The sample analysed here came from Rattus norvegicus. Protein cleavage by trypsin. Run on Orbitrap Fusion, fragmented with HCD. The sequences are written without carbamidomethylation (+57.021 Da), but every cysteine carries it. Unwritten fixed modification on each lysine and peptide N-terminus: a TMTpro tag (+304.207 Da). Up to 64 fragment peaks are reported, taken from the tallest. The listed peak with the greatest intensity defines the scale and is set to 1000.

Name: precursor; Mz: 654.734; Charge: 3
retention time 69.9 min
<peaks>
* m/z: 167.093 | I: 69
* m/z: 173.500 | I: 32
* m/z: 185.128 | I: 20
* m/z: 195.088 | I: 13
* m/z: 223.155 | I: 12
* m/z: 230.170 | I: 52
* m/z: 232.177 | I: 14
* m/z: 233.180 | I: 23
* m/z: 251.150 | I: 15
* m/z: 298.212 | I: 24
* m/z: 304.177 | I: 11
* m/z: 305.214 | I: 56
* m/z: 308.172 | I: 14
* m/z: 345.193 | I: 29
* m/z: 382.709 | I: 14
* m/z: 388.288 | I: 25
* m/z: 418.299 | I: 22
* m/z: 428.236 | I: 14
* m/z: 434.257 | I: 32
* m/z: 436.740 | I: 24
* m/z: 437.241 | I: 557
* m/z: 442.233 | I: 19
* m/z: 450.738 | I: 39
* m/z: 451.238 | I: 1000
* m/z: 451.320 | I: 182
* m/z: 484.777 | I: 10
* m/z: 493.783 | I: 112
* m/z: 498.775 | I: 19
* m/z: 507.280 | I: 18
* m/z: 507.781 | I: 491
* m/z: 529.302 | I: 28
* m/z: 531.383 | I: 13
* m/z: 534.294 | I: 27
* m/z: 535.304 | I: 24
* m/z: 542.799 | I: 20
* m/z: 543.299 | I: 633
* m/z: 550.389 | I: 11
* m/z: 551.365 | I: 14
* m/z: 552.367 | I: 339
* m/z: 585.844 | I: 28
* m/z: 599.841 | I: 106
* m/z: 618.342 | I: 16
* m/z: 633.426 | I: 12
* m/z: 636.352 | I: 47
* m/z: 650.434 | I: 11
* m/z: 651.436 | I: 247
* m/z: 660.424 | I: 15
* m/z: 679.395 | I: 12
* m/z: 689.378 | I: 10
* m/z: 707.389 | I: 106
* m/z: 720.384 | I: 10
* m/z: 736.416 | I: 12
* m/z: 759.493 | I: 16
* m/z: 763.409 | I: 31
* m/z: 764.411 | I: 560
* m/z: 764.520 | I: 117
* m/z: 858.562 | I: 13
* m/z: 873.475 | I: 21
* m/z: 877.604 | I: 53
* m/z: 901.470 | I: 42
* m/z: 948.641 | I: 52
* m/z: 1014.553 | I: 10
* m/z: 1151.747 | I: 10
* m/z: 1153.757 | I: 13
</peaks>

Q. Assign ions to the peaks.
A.
y1	451.320
y2	552.367
y3	651.436
y4	764.520
y5	877.604
y6	948.641
b1	434.257
b2	535.304
b3	636.352
b4	707.389
b5	764.411
b6	901.470
b6^2+	451.238
b7	1014.553
b7^2+	507.781
b8^2+	543.299
b9^2+	599.841
y3-18	633.426
b3-18	618.342
b4-18	689.378
b6-18^2+	442.233
b7-18^2+	498.775
b8-18^2+	534.294
a4	679.395
a5	736.416
a6	873.475
int. GH-28	167.093
int. LA	185.128
int. GH	195.088
int. HL-28	223.155
int. HL	251.150
int. LAL	298.212
int. GHL	308.172
cleaved tag	305.214

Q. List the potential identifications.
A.
1. ETTAGHLALLVTK (99%)